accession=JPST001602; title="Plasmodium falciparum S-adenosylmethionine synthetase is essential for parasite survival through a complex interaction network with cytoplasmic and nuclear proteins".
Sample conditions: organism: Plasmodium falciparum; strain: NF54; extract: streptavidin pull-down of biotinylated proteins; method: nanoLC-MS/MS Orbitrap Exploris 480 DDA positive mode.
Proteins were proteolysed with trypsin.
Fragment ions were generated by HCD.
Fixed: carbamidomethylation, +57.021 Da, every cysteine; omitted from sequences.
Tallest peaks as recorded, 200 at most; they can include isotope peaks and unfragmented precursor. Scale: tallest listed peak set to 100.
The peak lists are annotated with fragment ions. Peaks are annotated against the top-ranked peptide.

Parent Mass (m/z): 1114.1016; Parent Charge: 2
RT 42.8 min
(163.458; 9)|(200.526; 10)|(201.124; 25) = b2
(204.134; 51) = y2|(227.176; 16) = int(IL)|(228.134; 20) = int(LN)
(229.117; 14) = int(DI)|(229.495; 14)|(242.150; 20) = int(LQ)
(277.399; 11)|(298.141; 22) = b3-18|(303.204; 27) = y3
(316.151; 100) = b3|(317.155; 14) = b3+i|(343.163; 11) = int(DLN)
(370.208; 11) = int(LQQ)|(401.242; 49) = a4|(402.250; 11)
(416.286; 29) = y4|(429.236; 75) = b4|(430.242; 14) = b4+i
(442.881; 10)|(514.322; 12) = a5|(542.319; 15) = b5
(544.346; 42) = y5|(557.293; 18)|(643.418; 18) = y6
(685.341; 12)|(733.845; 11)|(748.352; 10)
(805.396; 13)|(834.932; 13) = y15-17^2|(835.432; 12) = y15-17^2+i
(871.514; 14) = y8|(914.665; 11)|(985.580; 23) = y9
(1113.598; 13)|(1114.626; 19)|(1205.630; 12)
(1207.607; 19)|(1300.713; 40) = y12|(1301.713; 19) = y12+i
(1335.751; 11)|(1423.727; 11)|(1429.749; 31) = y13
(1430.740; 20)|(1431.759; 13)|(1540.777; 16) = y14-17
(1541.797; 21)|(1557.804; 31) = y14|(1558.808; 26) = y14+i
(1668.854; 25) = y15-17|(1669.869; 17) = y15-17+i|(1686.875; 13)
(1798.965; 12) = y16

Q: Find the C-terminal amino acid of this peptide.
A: K, lysine.

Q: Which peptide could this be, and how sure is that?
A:
#1 ISDILQQESDLNDIVQLVGK	99%

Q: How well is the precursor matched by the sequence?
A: The computed m/z is 1114.0944; the error is therefore +6.4 ppm.

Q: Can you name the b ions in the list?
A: b2, b3, b4 and b5.

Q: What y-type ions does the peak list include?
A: y2, y3, y4, y5, y6, y8, y9, y12, y13, y14 and y16.